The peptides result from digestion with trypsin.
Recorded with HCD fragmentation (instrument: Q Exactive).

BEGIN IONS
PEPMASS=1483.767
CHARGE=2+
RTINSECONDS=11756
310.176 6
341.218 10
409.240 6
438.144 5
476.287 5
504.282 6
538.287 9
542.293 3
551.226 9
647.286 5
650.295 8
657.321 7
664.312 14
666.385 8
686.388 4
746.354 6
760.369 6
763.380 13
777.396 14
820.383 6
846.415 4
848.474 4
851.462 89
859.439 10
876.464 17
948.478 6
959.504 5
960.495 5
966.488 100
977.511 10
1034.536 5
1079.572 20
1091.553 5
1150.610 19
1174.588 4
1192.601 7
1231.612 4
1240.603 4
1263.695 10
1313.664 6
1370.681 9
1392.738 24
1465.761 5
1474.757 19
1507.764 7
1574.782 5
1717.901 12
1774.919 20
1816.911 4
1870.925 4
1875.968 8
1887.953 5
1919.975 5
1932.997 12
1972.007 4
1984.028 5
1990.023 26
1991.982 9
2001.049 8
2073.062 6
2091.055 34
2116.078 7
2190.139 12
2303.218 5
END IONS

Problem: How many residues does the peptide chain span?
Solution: It contains 27 residues.

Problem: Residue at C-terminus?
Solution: K, lysine.

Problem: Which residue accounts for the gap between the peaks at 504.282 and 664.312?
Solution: The interval measures 160.030 and matches cysteine (C) with carbamidomethylation, residue mass 160.031.

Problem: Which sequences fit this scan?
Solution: {"LINYC[Carbamidomethyl]LVTGGTGPLDELAIN[Deamidated]GQKEVYK": 0.99}

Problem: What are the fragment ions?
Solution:
| m/z | ion |
|---|---|
| 310.18 | y2 |
| 341.22 | b3 |
| 409.24 | y3 |
| 438.14 | int NYC[Carbamidomethyl] |
| 476.29 | a4 |
| 504.28 | b4 |
| 538.29 | y4 |
| 551.23 | int INYC[Carbamidomethyl] |
| 647.29 | b5-17 |
| 664.31 | b5 |
| 666.39 | y5 |
| 760.37 | b6-17 |
| 777.40 | b6 |
| 848.47 | a7 |
| 851.46 | y7 |
| 876.46 | b7 |
| 948.48 | y8-18 |
| 959.50 | b8-18 |
| 966.49 | y8 |
| 977.51 | b8 |
| 1034.54 | b9 |
| 1079.57 | y9 |
| 1091.55 | b10 |
| 1150.61 | y10 |
| 1174.59 | b11-18 |
| 1192.60 | b11 |
| 1231.61 | b12-18 |
| 1263.70 | y11 |
| 1313.66 | y24^2 |
| 1370.68 | y25^2 |
| 1392.74 | y12 |
| 1474.76 | parent-18^2 |
| 1507.76 | y13 |
| 1574.78 | b15 |
| 1717.90 | y15 |
| 1774.92 | y16 |
| 1816.91 | b17 |
| 1870.93 | b18-17 |
| 1875.97 | y17 |
| 1887.95 | b18 |
| 1933.00 | y18 |
| 1972.01 | y19-18 |
| 1990.02 | y19 |
| 2001.05 | b19 |
| 2073.06 | y20-18 |
| 2091.06 | y20 |
| 2116.08 | b20 |
| 2190.14 | y21 |
| 2303.22 | y22 |